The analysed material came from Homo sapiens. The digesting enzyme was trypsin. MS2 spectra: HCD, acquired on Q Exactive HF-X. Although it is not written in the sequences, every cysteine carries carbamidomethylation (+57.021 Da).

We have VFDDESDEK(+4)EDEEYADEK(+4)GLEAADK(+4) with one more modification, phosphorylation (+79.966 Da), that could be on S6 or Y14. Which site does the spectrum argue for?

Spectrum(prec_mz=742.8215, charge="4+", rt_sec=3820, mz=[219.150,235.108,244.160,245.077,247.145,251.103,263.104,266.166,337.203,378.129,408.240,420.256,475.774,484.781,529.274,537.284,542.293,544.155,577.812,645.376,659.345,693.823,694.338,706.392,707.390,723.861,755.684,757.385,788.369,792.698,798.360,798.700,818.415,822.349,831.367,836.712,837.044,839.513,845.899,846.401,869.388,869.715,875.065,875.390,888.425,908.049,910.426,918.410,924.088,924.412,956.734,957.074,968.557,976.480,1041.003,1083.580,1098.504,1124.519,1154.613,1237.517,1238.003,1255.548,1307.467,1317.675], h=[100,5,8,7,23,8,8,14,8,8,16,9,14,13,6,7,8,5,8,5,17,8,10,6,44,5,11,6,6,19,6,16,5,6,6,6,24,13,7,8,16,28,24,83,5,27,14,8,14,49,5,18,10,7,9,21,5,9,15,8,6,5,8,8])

S6 fits y12++ at 659.345, y18+++ at 694.338 and y16++ at 910.426; the alternative, Y14, fails to. The answer is S6, corresponding to VFDDES(ph)DEK(+4)EDEEYADEK(+4)GLEAADK(+4).

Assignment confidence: 99%
Explained peaks: 219.150 a2, 235.108 int(YA), 245.077 int(DE), 247.145 b2, 263.104 int(FD), 266.166 y2, 337.203 y3, 378.129 int(FDD), 408.240 y4, 420.256 y8++, 475.774 y9-H2O++, 484.781 y9++, 537.284 y5, 542.293 y10++, 577.812 y11++, 659.345 y12++, 694.338 y18+++, 707.390 y7, 723.861 y13++, 831.367 y21+++, 839.513 y8, 845.899 y15++, 846.401 y15++ isotope, 869.715 y22+++, 908.049 y23+++, 910.426 y16++, 957.074 y24+++, 968.557 y9, 976.480 y17++, 1041.003 y18++, 1083.580 y10, 1098.504 y19++, 1154.613 y11, 1237.517 y21-H2O++, 1317.675 y12